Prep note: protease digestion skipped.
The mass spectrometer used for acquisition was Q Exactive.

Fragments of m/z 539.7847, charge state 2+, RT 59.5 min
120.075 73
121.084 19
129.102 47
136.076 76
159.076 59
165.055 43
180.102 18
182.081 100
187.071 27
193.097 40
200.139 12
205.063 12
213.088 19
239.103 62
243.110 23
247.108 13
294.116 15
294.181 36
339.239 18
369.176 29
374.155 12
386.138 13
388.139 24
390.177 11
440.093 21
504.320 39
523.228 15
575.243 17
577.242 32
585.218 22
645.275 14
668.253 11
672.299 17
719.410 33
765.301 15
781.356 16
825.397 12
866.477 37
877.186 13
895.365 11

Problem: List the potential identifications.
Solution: DPFSQPIKF
Estimated probability: 99%
Next best: none close

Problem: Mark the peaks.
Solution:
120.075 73 unknown
121.084 19 unknown
129.102 47 unknown
136.076 76 unknown
159.076 59 unknown
165.055 43 unknown
180.102 18 unknown
182.081 100 unknown
187.071 27 unknown
193.097 40 unknown
200.139 12 unknown
205.063 12 unknown
213.088 19 b2+
239.103 62 unknown
243.110 23 unknown
247.108 13 unknown
294.116 15 unknown
294.181 36 y2+
339.239 18 unknown
369.176 29 unknown
374.155 12 unknown
386.138 13 unknown
388.139 24 unknown
390.177 11 unknown
440.093 21 unknown
504.320 39 y4+
523.228 15 unknown
575.243 17 b5+
577.242 32 unknown
585.218 22 unknown
645.275 14 unknown
668.253 11 unknown
672.299 17 b6+
719.410 33 y6+
765.301 15 unknown
781.356 16 unknown
825.397 12 unknown
866.477 37 y7+
877.186 13 unknown
895.365 11 unknown

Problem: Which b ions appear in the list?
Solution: b2, b5 and b6.

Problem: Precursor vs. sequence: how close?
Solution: From the calculated m/z, 539.7820, an error of +5.0 ppm follows.